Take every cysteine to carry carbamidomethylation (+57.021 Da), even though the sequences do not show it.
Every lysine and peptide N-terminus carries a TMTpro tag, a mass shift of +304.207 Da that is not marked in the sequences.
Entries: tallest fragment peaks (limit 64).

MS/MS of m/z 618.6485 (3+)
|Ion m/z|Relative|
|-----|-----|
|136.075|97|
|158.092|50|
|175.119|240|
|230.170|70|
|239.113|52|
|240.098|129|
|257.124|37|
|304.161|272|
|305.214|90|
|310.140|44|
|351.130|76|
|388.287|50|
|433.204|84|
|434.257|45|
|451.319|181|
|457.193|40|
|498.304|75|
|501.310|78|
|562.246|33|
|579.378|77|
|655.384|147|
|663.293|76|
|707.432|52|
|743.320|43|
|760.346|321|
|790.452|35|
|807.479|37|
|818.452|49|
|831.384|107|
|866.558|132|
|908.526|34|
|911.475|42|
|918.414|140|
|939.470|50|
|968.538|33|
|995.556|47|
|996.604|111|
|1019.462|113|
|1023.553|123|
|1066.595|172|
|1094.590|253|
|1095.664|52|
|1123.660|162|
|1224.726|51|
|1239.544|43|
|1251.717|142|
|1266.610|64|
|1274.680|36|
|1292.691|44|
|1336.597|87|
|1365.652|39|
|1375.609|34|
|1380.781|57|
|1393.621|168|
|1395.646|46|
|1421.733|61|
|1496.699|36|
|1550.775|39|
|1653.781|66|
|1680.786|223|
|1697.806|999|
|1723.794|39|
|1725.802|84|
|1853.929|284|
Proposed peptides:
#1 RGPGYTSAPTEEER, 99%
Precursor error: -0.2 ppm
Share of listed intensity explained: 50%
Bonds covered: 12 of 13
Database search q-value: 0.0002
Taxon: Mus musculus
Measured neutral mass: 1852.924 Da
Interpreted peaks: 175.119 -> y1+; 304.161 -> y2+; 433.204 -> y3+; 562.246 -> y4+; 663.293 -> y5+; 760.346 -> y6+; 831.384 -> y7+; 918.414 -> y8+; 1019.462 -> y9+; 1239.544 -> y11+; 1336.597 -> y12+; 1393.621 -> y13+; 1023.553 -> b7+; 1094.590 -> b8+; 1292.691 -> b10+; 1421.733 -> b11+; 1550.775 -> b12+; 158.092 -> y1-NH3+; 743.320 -> y6-NH3+; 1375.609 -> y13-H2O+; 501.310 -> b2-NH3+; 655.384 -> b4-NH3+; 818.452 -> b5-NH3+; 1274.680 -> b10-H2O+; 995.556 -> a7+; 1066.595 -> a8+; 1853.929 -> precursor+; 457.193 -> int(PTEE); 136.075 -> Imm-Y; 305.214 -> intact tag

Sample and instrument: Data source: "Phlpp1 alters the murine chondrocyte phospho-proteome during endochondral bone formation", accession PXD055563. The analysed material came from Mus musculus. Sample details: material: chondrocytes; extract: total protein (unenriched); fraction: 02. The protease here was trypsin. Spectra were acquired on Orbitrap Fusion Lumos.